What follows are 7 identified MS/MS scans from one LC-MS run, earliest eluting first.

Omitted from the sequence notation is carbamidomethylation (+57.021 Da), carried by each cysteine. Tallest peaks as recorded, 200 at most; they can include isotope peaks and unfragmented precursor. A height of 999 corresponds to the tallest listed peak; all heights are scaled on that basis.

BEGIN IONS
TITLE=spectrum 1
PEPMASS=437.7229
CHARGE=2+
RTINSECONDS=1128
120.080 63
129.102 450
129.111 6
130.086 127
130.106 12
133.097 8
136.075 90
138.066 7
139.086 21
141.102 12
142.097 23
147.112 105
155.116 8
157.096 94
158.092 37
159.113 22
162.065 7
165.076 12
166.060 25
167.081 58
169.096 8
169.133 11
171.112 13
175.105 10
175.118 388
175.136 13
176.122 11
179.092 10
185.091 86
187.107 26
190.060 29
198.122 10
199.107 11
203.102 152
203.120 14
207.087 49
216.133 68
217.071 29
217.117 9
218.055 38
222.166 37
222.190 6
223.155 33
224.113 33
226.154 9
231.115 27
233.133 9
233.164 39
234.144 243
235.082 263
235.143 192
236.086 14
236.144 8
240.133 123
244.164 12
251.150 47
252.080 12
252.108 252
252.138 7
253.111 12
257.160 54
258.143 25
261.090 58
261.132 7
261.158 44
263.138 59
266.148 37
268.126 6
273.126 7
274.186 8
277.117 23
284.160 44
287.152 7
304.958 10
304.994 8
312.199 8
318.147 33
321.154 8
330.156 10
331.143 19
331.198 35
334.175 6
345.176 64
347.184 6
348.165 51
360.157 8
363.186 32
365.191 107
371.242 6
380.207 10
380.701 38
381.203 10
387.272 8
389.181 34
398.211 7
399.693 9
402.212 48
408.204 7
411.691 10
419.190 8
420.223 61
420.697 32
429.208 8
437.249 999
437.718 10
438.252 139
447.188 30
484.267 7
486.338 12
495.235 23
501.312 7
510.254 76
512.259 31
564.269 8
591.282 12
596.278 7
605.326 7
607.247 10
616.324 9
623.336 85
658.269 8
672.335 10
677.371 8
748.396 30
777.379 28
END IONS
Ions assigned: 147.112 [y1 +K] | 234.144 [y2 +S] | 363.186 [y3 +E] | 510.254 [y4 +F] | 623.336 [y5 +L] | 380.701 [y6^2 +H] | 252.108 [b2 +NH] | 365.191 [b3 +L] | 512.259 [b4 +F] | 321.154 [b5^2 +E] | 129.102 [y1-H2O] | 130.086 [y1-NH3] | 216.133 [y2-H2O] | 217.117 [y2-NH3] | 345.176 [y3-H2O] | 605.326 [y5-H2O] | 235.082 [b2-NH3] | 347.184 [b3-H2O] | 348.165 [b3-NH3] | 495.235 [b4-NH3] | 224.113 [a2] | 484.267 [a4] | 429.208 [prec-NH3^2] | 120.080 [F immonium] | 130.106 [y1-H2O M+1] | 236.086 [b2-NH3 M+1] | 253.111 [b2 M+1] | 381.203 [y6^2 M+1]
Putative peptide: NHLFESK
Conf.: 0.99
Peptide ends: one end was not made by the enzyme
Residues whose order the peaks leave open: none

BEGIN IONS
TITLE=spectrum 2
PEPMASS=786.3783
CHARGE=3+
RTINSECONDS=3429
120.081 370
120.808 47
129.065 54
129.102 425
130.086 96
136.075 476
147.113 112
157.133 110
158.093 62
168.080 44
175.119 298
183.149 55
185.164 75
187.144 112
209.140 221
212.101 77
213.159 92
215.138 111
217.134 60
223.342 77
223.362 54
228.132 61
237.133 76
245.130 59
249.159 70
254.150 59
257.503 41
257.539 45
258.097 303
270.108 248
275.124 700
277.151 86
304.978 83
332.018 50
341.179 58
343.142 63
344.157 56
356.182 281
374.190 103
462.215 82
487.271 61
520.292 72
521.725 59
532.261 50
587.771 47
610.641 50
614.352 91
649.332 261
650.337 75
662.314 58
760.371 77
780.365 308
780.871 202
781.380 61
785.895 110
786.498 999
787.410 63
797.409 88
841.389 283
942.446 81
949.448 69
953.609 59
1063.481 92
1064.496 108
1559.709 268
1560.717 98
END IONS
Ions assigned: 175.119 [y1 +R] | 520.292 [y4 +IMT] | 649.332 [y5 +E] | 949.448 [y7 +YH] | 1063.481 [y8 +N] | 532.261 [y8^2] | 1559.709 [y13] | 780.365 [y13^2] | 275.124 [b2 +HH] | 374.190 [b3 +V] | 487.271 [b4 +L] | 797.409 [b6 +YF] | 158.093 [y1-NH3] | 587.771 [y9-NH3^2] | 356.182 [b3-H2O] | 185.164 [int VL-CO] | 209.140 [int HV-CO] | 213.159 [int VL] | 217.134 [int FP-CO] | 228.132 [int VQ] | 237.133 [int HV] | 245.130 [int FP] | 249.159 [int LY-CO] | 270.108 [int PGD] | 277.151 [int LY] | 120.081 [F immonium] | 136.075 [Y immonium] | 650.337 [y5 M+1] | 780.871 [y13^2 M+1] | 781.380 [y13^2 M+2] | 1560.717 [y13 M+1]
Putative peptide: HHVLYFPGDVQNYHEIMTR selected as M+1
Conf.: 0.99
Residues whose order the peaks leave open: Y5-F6, P7-Q11, Y13-H14, I16-T18

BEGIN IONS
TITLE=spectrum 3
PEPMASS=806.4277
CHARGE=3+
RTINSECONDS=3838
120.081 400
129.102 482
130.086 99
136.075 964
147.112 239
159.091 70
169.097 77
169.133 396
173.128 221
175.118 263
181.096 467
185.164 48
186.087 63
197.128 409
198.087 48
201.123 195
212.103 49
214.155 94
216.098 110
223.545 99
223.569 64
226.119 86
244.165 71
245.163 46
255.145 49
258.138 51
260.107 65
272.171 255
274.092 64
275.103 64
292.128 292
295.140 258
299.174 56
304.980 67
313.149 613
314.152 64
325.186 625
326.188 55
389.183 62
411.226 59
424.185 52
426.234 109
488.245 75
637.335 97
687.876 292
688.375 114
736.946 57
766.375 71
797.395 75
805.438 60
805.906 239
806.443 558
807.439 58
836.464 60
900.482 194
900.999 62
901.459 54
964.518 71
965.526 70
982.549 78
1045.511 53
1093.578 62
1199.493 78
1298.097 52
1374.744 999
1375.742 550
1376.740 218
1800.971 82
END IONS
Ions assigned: 175.118 [y1 +R] | 272.171 [y2 +P] | 836.464 [y7] | 964.518 [y8 +Q] | 1093.578 [y9 +E] | 1374.744 [y12 +PAL] | 687.876 [y12^2] | 900.482 [y16^2] | 292.128 [b2 +YQ] | 389.183 [b3 +P] | 488.245 [b4 +V] | 255.145 [y2-NH3] | 275.103 [b2-NH3] | 295.140 [int QPS-H2O] | 313.149 [int QPS] | 325.186 [int QPV] | 426.234 [int PSQI] | 136.075 [Y immonium] | 314.152 [int QPS M+1] | 326.188 [int QPV M+1] | 688.375 [y12^2 M+1] | 965.526 [y8 M+1] | 1375.742 [y12 M+1] | 1376.740 [y12 M+2]
Putative peptide: YQPVQPSQIPALEQSHIQVPR selected as M+2
Conf.: 0.99
Residues whose order the peaks leave open: Y1-Q2, P6-I9, P10-L12, S15-V19

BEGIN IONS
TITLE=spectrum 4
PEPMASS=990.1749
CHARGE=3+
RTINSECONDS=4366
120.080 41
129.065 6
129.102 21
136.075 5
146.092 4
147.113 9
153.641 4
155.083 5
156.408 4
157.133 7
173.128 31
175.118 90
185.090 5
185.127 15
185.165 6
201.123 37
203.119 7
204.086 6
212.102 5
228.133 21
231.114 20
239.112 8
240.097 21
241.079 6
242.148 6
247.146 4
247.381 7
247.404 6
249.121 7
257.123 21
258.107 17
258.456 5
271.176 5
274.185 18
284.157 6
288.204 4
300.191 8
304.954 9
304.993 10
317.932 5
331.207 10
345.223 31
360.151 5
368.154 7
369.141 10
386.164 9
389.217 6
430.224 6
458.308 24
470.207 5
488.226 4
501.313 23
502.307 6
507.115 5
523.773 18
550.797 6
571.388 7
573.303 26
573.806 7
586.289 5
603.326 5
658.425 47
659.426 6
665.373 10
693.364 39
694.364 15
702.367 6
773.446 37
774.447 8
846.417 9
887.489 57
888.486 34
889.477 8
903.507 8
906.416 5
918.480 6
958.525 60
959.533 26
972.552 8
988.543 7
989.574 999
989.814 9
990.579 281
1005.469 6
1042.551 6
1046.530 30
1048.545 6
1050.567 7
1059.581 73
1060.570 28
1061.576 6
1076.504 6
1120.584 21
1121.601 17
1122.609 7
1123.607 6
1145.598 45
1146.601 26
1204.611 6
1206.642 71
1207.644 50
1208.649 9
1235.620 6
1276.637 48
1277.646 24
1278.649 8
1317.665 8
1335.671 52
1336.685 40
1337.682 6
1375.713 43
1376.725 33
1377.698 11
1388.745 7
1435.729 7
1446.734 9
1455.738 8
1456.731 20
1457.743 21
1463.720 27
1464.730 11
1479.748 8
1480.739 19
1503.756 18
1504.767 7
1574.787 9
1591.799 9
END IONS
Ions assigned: 175.118 [y1 +R] | 274.185 [y2 +V] | 345.223 [y3 +A] | 458.308 [y4 +L] | 571.388 [y5 +I] | 658.425 [y6 +S] | 773.446 [y7 +D] | 887.489 [y8 +N] | 958.525 [y9 +A] | 1059.581 [y10 +T] | 1206.642 [y11 +F] | 1335.671 [y12 +E] | 1463.720 [y13 +Q] | 1591.799 [y14 +Q] | 201.123 [b2 +SL] | 300.191 [b3 +V] | 693.364 [b7] | 918.480 [b9 +PQ] | 1046.530 [b10 +Q] | 523.773 [b10^2] | 1145.598 [b11 +V] | 573.303 [b11^2] | 1276.637 [b12 +M] | 1375.713 [b13 +V] | 1503.756 [b14 +Q] | 1042.551 [y10-NH3] | 1317.665 [y12-H2O] | 1446.734 [y13-NH3] | 1574.787 [y14-NH3] | 173.128 [a2] | 665.373 [a7] | 157.133 [int LA-CO] | 185.127 [int LA] | 203.119 [int VM-CO] | 228.133 [int QV] | 231.114 [int VM] | 240.097 [int QE-H2O] | 249.121 [int FT] | 257.123 [int QQ] | 258.107 [int QE] | 368.154 [int QQE-H2O] | 386.164 [int QQE] | 120.080 [F immonium] | 573.806 [b11^2 M+1] | 659.426 [y6 M+1] | 694.364 [b7 M+1] | 774.447 [y7 M+1] | 888.486 [y8 M+1] | 959.533 [y9 M+1] | 1146.601 [b11 M+1] | 1207.644 [y11 M+1] | 1208.649 [y11 M+2] | 1277.646 [b12 M+1] | 1278.649 [b12 M+2] | 1336.685 [y12 M+1] | 1337.682 [y12 M+2] | 1376.725 [b13 M+1] | 1464.730 [y13 M+1] | 1504.767 [b14 M+1]
Putative peptide: SLVANAHPQQVMVQQEFTANDSILAVR selected as M+2
Conf.: 0.99
Residues whose order the peaks leave open: S1-L2, A4-H7, P8-Q9

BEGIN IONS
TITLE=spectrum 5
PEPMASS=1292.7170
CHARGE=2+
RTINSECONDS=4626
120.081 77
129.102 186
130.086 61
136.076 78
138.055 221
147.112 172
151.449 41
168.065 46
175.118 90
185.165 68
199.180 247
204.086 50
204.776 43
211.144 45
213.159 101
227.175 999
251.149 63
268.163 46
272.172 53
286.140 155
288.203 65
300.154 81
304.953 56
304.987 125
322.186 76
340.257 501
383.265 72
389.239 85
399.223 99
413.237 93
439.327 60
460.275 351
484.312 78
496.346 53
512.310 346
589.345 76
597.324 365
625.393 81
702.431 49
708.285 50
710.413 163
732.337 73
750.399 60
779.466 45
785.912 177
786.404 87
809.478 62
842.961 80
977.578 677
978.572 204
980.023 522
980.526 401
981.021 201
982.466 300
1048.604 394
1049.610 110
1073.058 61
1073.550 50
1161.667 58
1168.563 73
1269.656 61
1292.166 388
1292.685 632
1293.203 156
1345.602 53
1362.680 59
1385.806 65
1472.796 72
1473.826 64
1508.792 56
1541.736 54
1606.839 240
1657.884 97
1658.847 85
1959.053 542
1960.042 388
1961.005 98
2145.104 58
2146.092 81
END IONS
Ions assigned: 147.112 [y1 +K] | 389.239 [y3 +LE] | 460.275 [y4 +A] | 597.324 [y5 +H] | 710.413 [y6 +I] | 809.478 [y7 +V] | 977.578 [y9 +PA] | 1048.604 [y10 +A] | 1385.806 [y13 +SHL] | 1472.796 [y14 +S] | 1657.884 [y16 +GQ] | 1959.053 [y19 +PGF] | 980.023 [y19^2] | 2145.104 [y21 +GE] | 1073.058 [y21^2] | 227.175 [b2 +LL] | 340.257 [b3 +I] | 439.327 [b4 +V] | 496.346 [b5 +G] | 625.393 [b6 +E] | 779.466 [b8 +PG] | 1606.839 [b16] | 129.102 [y1-H2O] | 130.086 [y1-NH3] | 199.180 [a2] | 185.165 [int IV-CO] | 213.159 [int IV] | 251.149 [int HL] | 268.163 [int PAV] | 286.140 [int VGE] | 322.186 [int HLA] | 383.265 [int LIVG] | 399.223 [int IVGE] | 589.345 [int PAVIHA] | 120.081 [F immonium] | 980.526 [y19^2 M+1] | 981.021 [y19^2 M+2] | 1049.610 [y10 M+1] | 1960.042 [y19 M+1] | 2146.092 [y21 M+1]
Putative peptide: LLIVGEPGFGQSSHLAPAVIHALEK selected as M+1
Conf.: 0.99
Residues whose order the peaks leave open: P7-G8, G10-Q11, S13-L15, P17-A18, L23-E24

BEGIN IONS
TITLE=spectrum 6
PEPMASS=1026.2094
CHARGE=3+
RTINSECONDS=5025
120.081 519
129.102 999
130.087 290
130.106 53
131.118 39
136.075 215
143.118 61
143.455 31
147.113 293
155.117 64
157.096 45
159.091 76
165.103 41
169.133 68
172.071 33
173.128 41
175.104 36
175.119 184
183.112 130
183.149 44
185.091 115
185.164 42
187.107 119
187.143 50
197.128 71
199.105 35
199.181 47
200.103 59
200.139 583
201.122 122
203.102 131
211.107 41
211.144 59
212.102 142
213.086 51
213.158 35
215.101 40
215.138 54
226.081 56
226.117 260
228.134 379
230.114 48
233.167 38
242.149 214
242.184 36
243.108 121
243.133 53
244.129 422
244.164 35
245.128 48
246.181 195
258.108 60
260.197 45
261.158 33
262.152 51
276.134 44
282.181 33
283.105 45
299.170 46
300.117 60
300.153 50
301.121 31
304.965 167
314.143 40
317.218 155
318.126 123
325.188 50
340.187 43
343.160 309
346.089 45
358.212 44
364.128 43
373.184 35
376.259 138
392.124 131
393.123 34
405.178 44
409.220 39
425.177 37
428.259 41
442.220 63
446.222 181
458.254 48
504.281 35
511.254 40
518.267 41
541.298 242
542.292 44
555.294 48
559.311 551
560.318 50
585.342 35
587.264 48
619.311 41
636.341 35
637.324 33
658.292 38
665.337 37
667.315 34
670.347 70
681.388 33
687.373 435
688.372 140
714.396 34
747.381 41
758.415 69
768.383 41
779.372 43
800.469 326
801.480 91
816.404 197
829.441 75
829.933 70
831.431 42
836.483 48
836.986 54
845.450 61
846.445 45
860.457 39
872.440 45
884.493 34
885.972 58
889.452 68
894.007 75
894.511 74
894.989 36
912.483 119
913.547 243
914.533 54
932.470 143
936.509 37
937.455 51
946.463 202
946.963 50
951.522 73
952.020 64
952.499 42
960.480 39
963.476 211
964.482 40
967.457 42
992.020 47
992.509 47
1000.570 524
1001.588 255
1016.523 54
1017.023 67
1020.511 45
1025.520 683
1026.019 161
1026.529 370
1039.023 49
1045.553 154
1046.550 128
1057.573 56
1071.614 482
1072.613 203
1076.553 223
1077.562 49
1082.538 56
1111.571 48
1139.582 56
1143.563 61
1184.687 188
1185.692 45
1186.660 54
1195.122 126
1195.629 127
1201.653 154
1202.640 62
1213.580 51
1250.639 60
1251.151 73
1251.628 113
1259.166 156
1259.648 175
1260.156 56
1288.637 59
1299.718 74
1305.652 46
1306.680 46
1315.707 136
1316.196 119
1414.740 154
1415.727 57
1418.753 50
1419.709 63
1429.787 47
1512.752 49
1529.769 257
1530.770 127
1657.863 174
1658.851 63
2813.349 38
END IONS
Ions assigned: 147.113 [y1 +K] | 246.181 [y2 +V] | 317.218 [y3 +A] | 800.469 [y7] | 913.547 [y8 +L] | 1000.570 [y9 +S] | 1071.614 [y10 +A] | 1184.687 [y11 +L] | 1299.718 [y12 +D] | 1414.740 [y13 +D] | 1529.769 [y14 +D] | 1657.863 [y15 +K] | 829.441 [y15^2] | 885.972 [y16^2 +L] | 936.509 [y17^2 +T] | 1315.707 [y23^2] | 203.102 [b2 +TT] | 318.126 [b3 +D] | 446.222 [b4 +K] | 559.311 [b5 +L] | 687.373 [b6 +Q] | 816.404 [b7 +E] | 963.476 [b8 +F] | 1076.553 [b9 +L] | 1305.652 [b11 +QT] | 1418.753 [b12 +L] | 831.431 [b14^2 +KD] | 946.463 [b16^2 +DD] | 1195.122 [b21^2] | 1259.166 [b22^2 +Q] | 129.102 [y1-H2O] | 130.087 [y1-NH3] | 542.292 [y5-NH3] | 1512.752 [y14-NH3] | 992.020 [y18-NH3^2] | 1306.680 [y23-H2O^2] | 185.091 [b2-H2O] | 300.117 [b3-H2O] | 215.101 [b4-NH3^2] | 541.298 [b5-H2O] | 670.347 [b6-NH3] | 1288.637 [b11-NH3] | 937.455 [b16-H2O^2] | 1250.639 [b22-NH3^2] | 175.104 [a2] | 173.128 [int SL-CO] | 183.112 [int SL-H2O] | 187.143 [int TL-CO] | 197.128 [int TL-H2O] | 200.103 [int QA] | 201.122 [int SL] | 212.102 [int QT-H2O] | 215.138 [int TL] | 230.114 [int QT] | 242.149 [int LQ] | 242.184 [int KL] | 243.108 [int QN] | 244.129 [int DK] | 258.108 [int QE] | 261.158 [int FL] | 299.170 [int QAV] | 300.153 [int DLA] | 314.143 [int NQA] | 346.089 [int DDD] | 405.178 [int QEF] | 120.081 [F immonium] | 130.106 [y1-H2O M+1] | 560.318 [b5 M+1] | 688.372 [b6 M+1] | 946.963 [b16^2 M+1] | 964.482 [b8 M+1] | 1072.613 [y10 M+1] | 1077.562 [b9 M+1] | 1185.692 [y11 M+1] | 1195.629 [b21^2 M+1] | 1251.151 [b22-NH3^2 M+1] | 1530.770 [y14 M+1]
Putative peptide: TTDKLQEFLQTLKDDDLASLLQNQAVK selected as M+1
Conf.: 0.99
Residues whose order the peaks leave open: N23-Q24

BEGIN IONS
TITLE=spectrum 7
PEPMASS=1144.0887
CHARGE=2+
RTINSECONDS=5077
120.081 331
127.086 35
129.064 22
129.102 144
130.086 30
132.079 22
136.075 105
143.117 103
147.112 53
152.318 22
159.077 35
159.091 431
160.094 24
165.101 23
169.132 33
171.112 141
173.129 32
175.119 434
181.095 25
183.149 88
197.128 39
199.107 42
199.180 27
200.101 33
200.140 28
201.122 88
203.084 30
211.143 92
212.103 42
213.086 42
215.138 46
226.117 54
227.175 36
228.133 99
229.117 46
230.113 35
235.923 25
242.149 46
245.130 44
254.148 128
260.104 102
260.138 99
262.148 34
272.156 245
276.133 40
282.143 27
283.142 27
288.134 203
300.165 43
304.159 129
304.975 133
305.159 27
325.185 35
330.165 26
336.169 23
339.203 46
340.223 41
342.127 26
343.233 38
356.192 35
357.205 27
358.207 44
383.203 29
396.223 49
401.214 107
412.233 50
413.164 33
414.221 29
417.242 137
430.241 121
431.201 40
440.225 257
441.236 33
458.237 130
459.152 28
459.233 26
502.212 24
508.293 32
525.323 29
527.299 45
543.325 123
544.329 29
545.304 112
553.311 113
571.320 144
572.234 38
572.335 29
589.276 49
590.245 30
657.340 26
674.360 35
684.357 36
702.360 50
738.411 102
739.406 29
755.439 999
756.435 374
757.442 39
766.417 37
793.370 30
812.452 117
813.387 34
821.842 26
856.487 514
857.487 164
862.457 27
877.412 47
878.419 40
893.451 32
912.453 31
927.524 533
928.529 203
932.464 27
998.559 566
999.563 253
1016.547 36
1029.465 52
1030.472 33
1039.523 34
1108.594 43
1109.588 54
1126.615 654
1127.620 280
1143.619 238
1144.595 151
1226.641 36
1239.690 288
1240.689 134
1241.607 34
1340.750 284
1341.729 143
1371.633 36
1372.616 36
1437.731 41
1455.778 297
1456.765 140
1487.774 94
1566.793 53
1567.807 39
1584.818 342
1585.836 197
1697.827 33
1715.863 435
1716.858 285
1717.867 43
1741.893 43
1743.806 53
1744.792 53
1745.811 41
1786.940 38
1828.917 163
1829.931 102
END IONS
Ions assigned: 175.119 [y1 +R] | 304.159 [y2 +E] | 417.242 [y3 +I] | 545.304 [y4 +Q] | 755.439 [y6 +PL] | 856.487 [y7 +T] | 927.524 [y8 +A] | 998.559 [y9 +A] | 1126.615 [y10 +Q] | 1239.690 [y11 +L] | 1340.750 [y12 +T] | 1455.778 [y13 +D] | 1584.818 [y14 +E] | 1715.863 [y15 +M] | 1828.917 [y16 +L] | 171.112 [b2 +GL] | 272.156 [b3 +T] | 458.237 [b4 +W] | 571.320 [b5 +L] | 702.360 [b6 +M] | 1741.893 [b16] | 527.299 [y4-H2O] | 738.411 [y6-NH3] | 1108.594 [y10-H2O] | 1109.588 [y10-NH3] | 1566.793 [y14-H2O] | 1697.827 [y15-H2O] | 254.148 [b3-H2O] | 440.225 [b4-H2O] | 553.311 [b5-H2O] | 684.357 [b6-H2O] | 813.387 [b7-H2O] | 1029.465 [b9-H2O] | 143.117 [a2] | 430.241 [a4] | 543.325 [a5] | 181.095 [int TP-H2O] | 183.149 [int PL-CO] | 197.128 [int LT-H2O] | 199.107 [int TP] | 200.101 [int QA] | 211.143 [int PL] | 215.138 [int LT] | 242.149 [int LQ] | 245.130 [int LM] | 260.138 [int TW-CO] | 288.134 [int TW] | 330.165 [int DTL] | 339.203 [int PLQ] | 383.203 [int LTW-H2O] | 401.214 [int LTW] | 159.091 [W immonium] | 160.094 [W immonium M+1] | 544.329 [a5 M+1] | 857.487 [y7 M+1] | 928.529 [y8 M+1] | 999.563 [y9 M+1] | 1030.472 [b9-H2O M+1] | 1127.620 [y10 M+1] | 1240.689 [y11 M+1] | 1567.807 [y14-H2O M+1] | 1716.858 [y15 M+1] | 1717.867 [y15 M+2] | 1829.931 [y16 M+1]
Putative peptide: GLTWLMEDTLQAATPLQIER selected as M+1
Conf.: 0.99
Residues whose order the peaks leave open: G1-L2, P15-L16

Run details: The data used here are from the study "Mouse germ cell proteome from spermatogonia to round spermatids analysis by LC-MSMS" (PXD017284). The sample originates from Mus musculus. Sample details: material: male germ cells; fraction: fraction 4. Enzymatic digestion was performed using trypsin. Instrument: Q Exactive HF (fragmentation by HCD).